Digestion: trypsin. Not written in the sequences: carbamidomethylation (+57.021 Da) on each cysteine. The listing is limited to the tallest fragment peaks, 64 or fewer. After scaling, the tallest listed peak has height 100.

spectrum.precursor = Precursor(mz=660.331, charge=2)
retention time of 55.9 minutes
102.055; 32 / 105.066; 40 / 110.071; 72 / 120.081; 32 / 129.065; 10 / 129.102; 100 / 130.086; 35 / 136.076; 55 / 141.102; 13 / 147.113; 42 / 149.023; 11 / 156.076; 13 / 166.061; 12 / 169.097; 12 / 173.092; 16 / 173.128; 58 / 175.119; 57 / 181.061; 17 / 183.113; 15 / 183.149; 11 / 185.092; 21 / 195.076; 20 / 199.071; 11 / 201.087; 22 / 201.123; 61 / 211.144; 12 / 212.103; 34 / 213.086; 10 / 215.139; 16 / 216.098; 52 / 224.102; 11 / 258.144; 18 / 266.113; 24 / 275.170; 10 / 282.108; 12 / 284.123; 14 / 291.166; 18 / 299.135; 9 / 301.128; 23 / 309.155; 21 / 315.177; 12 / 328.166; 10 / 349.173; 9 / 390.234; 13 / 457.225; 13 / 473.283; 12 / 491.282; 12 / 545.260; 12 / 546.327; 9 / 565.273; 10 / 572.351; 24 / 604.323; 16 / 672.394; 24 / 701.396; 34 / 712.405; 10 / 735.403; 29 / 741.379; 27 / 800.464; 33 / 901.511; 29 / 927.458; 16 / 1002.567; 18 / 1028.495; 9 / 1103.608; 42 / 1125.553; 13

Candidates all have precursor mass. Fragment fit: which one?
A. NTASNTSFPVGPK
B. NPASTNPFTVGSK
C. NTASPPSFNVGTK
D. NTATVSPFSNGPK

B

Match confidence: very high
Peaks accounted for: 147.113: y1, 291.166: y3, 390.234: y4, 491.282: y5, 735.403: y7, 212.103: b2, 129.102: y1-H2O, 130.086: y1-NH3, 195.076: b2-NH3, 266.113: b3-NH3, 120.081: imm(F)
Looks chimeric with: SQTTTVEVNLAR/2 at m/z 659.85, with 175.119: y1, 216.098: b2, 473.283: y4, 572.351: y5, 701.396: y6, 800.464: y7, 901.511: y8, 1103.608: y10